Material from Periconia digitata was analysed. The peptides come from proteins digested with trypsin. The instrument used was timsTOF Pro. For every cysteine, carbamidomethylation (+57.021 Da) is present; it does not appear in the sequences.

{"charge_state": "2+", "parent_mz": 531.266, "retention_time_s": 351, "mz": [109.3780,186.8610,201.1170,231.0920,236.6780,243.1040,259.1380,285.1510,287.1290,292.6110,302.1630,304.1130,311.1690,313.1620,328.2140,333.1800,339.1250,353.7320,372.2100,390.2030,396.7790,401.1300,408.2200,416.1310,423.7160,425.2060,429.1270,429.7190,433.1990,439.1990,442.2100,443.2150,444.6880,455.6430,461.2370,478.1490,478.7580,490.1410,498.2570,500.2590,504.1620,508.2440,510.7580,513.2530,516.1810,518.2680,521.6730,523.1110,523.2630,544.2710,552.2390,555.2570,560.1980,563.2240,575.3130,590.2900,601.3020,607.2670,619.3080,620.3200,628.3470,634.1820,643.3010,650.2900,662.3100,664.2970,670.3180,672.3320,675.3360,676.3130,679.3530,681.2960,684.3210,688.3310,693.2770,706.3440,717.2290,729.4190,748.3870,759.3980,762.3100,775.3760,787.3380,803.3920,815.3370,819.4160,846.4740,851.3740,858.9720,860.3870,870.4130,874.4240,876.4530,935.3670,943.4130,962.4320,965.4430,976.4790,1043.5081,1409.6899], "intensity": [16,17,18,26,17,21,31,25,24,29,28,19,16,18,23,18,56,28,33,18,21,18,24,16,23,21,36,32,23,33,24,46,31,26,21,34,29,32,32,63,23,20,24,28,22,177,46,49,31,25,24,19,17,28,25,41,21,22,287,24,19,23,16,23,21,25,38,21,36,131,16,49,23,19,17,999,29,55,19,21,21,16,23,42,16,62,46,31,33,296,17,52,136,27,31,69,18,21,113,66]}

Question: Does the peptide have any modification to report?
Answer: None.

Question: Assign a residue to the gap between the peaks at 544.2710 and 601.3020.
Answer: A residue mass of 57.0215, that of glycine (G), matches the observed gap of 57.0310.

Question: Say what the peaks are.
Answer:
ion	m/z
y4+	390.20
y6+	518.27
y7+	619.31
y8+	706.34
y9+	819.42
y10+	876.45
b4+	243.10
b7+	544.27
b8+	601.30
b9+	672.33
y6-H2O+	500.26
y8-H2O+	688.33
y10-H2O++	429.72
b6-H2O+	425.21

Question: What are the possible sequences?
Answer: GGAGISTGAGASR (confidence 99%)

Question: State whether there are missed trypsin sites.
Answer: None were missed.

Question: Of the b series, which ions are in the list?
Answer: b4, b7, b8 and b9.

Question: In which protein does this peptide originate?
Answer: Microtubule-associated protein RP/EB family member 1 (PDIGIT_LOCUS6860, A0A9W4UCR1), residues 119 to 131.

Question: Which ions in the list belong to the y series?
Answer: y4, y6, y7, y8, y9 and y10.